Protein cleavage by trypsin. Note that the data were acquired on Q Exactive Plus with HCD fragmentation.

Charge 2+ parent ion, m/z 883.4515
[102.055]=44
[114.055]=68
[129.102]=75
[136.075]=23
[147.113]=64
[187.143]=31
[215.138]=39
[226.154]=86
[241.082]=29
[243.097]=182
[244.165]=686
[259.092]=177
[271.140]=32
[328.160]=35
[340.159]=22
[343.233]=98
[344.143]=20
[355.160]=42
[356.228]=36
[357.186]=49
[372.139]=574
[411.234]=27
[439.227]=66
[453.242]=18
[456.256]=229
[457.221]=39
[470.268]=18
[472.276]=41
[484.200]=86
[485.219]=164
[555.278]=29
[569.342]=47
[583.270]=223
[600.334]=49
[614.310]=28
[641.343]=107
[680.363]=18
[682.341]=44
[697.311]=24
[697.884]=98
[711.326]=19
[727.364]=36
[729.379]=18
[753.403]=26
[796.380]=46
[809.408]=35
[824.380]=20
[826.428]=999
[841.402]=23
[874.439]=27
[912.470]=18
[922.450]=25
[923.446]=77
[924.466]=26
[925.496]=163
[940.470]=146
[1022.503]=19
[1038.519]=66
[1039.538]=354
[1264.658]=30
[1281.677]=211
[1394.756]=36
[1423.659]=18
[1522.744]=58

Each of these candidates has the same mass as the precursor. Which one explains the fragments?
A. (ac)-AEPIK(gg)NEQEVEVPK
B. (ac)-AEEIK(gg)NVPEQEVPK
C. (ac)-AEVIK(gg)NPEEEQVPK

(ac)-AEEIK(gg)NVPEQEVPK, candidate B.

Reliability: 99%
Assigned peaks: 826.428 = y(7); 244.165 = y(2); 372.139 = b(3); 1039.538 = y(9); 456.256 = internal-K(gg)NV; 583.270 = internal-PEQEV; 1281.677 = y(10); 243.097 = b(2); 259.092 = internal-EE; 485.219 = b(4); 925.496 = y(8); 940.470 = b(7); 641.343 = y(10)++; 697.884 = y(11)++; 343.233 = y(3); 226.154 = y(2)-H2O; 484.200 = internal-PEQE; 923.446 = b(7)-NH3; 129.102 = y(1)-H2O; 114.055 = b(1); 147.113 = y(1); 1522.744 = b(12); 357.186 = internal-K(gg)N; 600.334 = y(5); 569.342 = internal-IK(gg)NV; 102.055 = imm E; 355.160 = internal-PEQ; 472.276 = y(4); 727.364 = b(5); 1394.756 = y(11); 356.228 = internal-IK(gg); 809.408 = y(7)-NH3; 1264.658 = y(10)-NH3; 241.082 = internal-EE-H2O; 614.310 = internal-EEIK(gg); 874.439 = precursor-H2O++; 753.403 = y(12)-H2O++; 841.402 = b(6); 344.143 = a(3); 824.380 = b(6)-NH3; 1022.503 = y(9)-NH3; 729.379 = y(6); 1423.659 = b(11); 912.470 = a(7); 470.268 = internal-IK(gg)N